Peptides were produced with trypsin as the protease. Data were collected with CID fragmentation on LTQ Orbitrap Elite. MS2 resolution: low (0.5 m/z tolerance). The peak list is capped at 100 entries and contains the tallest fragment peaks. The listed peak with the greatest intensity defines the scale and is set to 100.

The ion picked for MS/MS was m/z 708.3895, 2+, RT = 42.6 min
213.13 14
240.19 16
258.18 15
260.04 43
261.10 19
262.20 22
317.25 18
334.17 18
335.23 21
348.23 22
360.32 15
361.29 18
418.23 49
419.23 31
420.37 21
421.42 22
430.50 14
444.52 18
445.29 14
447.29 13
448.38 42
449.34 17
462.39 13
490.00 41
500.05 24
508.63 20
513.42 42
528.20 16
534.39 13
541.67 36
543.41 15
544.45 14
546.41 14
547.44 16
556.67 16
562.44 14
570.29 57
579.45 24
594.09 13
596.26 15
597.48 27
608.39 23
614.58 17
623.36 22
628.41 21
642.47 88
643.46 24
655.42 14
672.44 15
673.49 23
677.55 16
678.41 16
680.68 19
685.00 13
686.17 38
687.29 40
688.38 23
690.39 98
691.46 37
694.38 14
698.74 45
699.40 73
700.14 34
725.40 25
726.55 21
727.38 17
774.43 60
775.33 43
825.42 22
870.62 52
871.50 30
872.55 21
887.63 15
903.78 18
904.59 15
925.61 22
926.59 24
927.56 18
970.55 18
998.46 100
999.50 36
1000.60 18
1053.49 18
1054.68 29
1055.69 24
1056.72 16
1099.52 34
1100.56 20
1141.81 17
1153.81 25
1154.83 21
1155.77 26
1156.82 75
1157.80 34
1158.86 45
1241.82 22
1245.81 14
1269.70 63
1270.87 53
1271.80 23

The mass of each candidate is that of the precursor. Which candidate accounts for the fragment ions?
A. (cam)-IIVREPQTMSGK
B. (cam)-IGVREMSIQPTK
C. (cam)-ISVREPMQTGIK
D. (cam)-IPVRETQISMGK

C, sequence (cam)-ISVREPMQTGIK.

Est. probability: 85%
Labelled peaks:
260.04  y2
317.25  y3
418.23  y4
546.41  y5
677.55  y6
774.43  y7
1158.86  y10
1245.81  y11
623.36  y11++
258.18  b2
513.42  b4
642.47  b5
870.62  b7
998.46  b8
1099.52  b9
1269.70  b11
240.19  b2-H2O
699.40  parent-H2O++
643.46  b5 isotope
871.50  b7 isotope
999.50  b8 isotope
1100.56  b9 isotope
1270.87  b11 isotope